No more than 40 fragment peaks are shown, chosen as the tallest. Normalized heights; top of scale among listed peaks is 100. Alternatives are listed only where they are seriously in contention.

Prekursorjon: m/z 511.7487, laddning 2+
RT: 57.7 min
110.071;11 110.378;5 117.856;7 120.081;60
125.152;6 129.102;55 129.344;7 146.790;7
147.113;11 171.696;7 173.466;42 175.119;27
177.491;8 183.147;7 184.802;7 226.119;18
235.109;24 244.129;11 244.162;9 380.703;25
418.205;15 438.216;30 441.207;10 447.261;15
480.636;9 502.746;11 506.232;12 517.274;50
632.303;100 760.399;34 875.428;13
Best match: FDKDVNER
Confidence: confident
Formula: C43H67N13O16
Monoisotopic mass: 1021.4829 Da
From protein: Signal transducer and activator of transcription 1-alpha/beta (STAT1, P42224)
Species: Homo sapiens
Neutral mass: 1021.483 Da
Termini: one end was not made by the enzyme
Labelled peaks:
120.081,immonium F
175.119,y_1
235.109,a_2
244.129,internal DK
380.703,y_6^2
418.205,y_3
438.216,y_7^2
502.746,parent-18^2
506.232,b_4
517.274,y_4
632.303,y_5
760.399,y_6
875.428,y_7

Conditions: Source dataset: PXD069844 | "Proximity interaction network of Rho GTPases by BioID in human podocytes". Source organism: Homo sapiens. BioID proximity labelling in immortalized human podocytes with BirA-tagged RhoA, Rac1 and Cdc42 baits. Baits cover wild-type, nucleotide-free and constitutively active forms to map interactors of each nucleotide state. Conditions of this sample: material: immortalized podocytes, streptavidin pulldown. Proteins were proteolysed with trypsin. Spectra were acquired on Orbitrap Fusion.